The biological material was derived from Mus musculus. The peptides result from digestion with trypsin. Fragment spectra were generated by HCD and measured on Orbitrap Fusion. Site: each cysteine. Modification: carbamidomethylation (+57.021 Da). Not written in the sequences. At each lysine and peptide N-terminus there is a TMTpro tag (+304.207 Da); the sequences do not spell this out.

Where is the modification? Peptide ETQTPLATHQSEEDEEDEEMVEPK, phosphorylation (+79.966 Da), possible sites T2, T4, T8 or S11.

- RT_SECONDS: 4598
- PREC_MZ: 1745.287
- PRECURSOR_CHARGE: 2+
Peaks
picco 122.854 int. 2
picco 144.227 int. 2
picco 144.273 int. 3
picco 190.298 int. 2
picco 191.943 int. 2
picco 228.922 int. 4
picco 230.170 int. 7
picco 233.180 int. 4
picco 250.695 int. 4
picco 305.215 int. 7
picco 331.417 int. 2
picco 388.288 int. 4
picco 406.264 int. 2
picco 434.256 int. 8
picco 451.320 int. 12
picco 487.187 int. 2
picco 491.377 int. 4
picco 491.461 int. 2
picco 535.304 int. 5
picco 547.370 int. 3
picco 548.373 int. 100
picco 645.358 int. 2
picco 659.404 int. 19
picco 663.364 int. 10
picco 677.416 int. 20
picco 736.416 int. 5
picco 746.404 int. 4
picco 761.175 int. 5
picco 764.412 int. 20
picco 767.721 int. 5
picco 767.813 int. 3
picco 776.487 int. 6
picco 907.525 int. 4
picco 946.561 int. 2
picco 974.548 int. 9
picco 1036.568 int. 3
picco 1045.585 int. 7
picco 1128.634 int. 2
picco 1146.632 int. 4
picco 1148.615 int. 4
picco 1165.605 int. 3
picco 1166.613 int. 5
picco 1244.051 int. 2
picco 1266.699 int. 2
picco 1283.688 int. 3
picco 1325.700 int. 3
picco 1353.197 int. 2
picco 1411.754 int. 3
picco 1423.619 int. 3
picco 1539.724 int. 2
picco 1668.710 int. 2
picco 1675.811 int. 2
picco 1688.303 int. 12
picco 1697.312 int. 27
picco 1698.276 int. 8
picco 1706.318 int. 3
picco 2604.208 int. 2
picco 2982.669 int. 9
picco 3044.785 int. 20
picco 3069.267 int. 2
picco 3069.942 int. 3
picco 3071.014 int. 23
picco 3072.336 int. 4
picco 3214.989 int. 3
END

Ion evidence (b8 at 1146.632, b9 at 1283.688 and b10 at 1411.754) fits S11, not T8. Placement on S11 fits b4 at 764.412, b6 at 974.548 and b7 at 1045.585; placement on T4 does not. Placement on S11 fits b3 at 663.364, b4 at 764.412 and b6 at 974.548; placement on T2 does not. The modification resides on S11; written in full, ETQTPLATHQS(+79.97)EEDEEDEEMVEPK.

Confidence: almost certain, 99%
Peak annotations:
305.215 whole tag
406.264 a1
434.256 b1
451.320 y1
535.304 b2
548.373 y2
645.358 b3-H2O
659.404 y3-H2O
663.364 b3
677.416 y3
736.416 a4
746.404 b4-H2O
764.412 b4
776.487 y4
907.525 y5
974.548 b6
1036.568 y6
1045.585 b7
1146.632 b8
1165.605 y7
1283.688 b9
1411.754 b10